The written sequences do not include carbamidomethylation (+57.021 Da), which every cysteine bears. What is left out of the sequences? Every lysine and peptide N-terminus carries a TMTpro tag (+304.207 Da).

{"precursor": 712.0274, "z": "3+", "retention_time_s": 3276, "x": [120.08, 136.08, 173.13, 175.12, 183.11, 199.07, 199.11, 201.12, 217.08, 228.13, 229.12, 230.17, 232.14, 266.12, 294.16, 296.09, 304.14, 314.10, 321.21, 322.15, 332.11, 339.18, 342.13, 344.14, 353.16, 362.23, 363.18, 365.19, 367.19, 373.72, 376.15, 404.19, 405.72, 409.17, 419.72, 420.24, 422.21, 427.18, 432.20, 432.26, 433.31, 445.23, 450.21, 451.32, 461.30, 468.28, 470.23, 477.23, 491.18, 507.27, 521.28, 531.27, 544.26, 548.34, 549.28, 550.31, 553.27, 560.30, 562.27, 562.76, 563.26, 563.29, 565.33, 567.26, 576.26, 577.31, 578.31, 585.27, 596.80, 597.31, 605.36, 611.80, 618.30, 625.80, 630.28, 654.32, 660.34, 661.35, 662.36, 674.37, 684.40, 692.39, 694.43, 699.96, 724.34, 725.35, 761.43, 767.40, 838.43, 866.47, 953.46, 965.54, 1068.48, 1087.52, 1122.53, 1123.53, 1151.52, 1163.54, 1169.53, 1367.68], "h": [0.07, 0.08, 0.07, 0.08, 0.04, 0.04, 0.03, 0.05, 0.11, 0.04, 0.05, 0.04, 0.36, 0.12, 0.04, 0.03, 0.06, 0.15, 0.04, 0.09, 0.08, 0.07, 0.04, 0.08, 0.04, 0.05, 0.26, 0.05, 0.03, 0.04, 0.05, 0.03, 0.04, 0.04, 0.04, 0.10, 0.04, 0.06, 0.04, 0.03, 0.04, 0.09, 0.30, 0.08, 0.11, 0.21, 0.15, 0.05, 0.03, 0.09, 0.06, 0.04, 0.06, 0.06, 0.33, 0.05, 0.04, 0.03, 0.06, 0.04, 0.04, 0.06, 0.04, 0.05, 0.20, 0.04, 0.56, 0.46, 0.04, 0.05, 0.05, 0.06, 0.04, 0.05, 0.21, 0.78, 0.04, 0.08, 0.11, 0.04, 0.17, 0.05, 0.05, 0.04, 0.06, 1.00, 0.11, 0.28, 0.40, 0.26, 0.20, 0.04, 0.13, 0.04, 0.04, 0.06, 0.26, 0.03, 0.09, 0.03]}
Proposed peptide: DSAM(ox)IDDTVVIPSHQVS
Confidence: confident
Molecular formula: C84[13C]7H149N21[15N]2O33S; Precursor mass error: +0.9 ppm; Backbone bonds with an ion: 12 of 16; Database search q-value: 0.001; Source protein: Ankyrin-2 (Ank2, Q8C8R3); Residues the ladder does not order: P12-S13, H14-S17
Interpreted peaks: 470.23 -> y4, 654.32 -> y6, 767.40 -> y7, 866.47 -> y8, 965.54 -> y9, 420.24 -> b1, 507.27 -> b2, 578.31 -> b3, 725.35 -> b4, 838.43 -> b5, 953.46 -> b6, 1068.48 -> b7, 1169.53 -> b8, 1367.68 -> b10, 560.30 -> b3-H2O, 661.35 -> b4-CH4SO, 1151.52 -> b8-H2O, 550.31 -> a3, 173.13 -> TV-CO internal, 183.11 -> TV-H2O internal, 199.07 -> DT-H2O internal, 201.12 -> TV internal, 217.08 -> DT internal, 228.13 -> QV internal, 229.12 -> ID internal, 266.12 -> HQ internal, 304.14 -> PSH-H2O internal, 314.10 -> DDT-H2O internal, 322.15 -> PSH internal, 332.11 -> DDT internal, 344.14 -> IDD internal, 353.16 -> SHQ internal, 365.19 -> HQV internal, 376.15 -> M(ox)ID internal, 450.21 -> PSHQ internal, 491.18 -> M(ox)IDD internal, 549.28 -> PSHQV internal

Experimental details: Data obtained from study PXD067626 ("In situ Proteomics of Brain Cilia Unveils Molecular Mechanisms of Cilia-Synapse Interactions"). Organism(s): Mus musculus. Conditions of this sample: extract: streptavidin-enriched biotinylated proteins; fraction: fraction 3. The protease here was trypsin. Fragmentation | HCD.